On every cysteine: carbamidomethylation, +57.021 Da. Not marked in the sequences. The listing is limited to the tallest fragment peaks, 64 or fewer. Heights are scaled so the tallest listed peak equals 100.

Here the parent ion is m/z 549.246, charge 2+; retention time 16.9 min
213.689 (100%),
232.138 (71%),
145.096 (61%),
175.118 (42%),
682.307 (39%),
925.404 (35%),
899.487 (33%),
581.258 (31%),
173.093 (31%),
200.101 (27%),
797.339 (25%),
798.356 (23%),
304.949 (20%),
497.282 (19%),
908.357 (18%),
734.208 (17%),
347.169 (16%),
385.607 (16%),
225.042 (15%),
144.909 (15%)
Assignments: 175.118 is y1 +R, 232.138 is y2 +G, 347.169 is y3 +D, 581.258 is y5 +SF, 682.307 is y6 +T, 797.339 is y7 +D, 925.404 is y8 +Q, 173.093 is b2 +TA, 908.357 is y8-NH3, 145.096 is a2, 200.101 is internal AQ
Rank 1: TAQDTSFDGR (confidence 0.99)
Formula: C44H68N14O19 | Bonds covered: 7 of 9 | Protein: Probable lipoprotein aminopeptidase LpqL (lpqL, P96264) | Position in protein: 394-403 | Species: Mycobacterium tuberculosis | Observed mass: 1096.477 Da | Stretches of unproven order: T1-A2, S6-F7

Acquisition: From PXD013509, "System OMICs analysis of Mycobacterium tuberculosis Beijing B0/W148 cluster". Organism of origin: Mycobacterium tuberculosis. Sample conditions: material: cells; medium: Middlebrook 7H9 with OADC; extract: whole-cell lysate, in-gel trypsin digest. Proteins were subjected to digestion with trypsin. Tandem mass spectra were obtained on Q Exactive.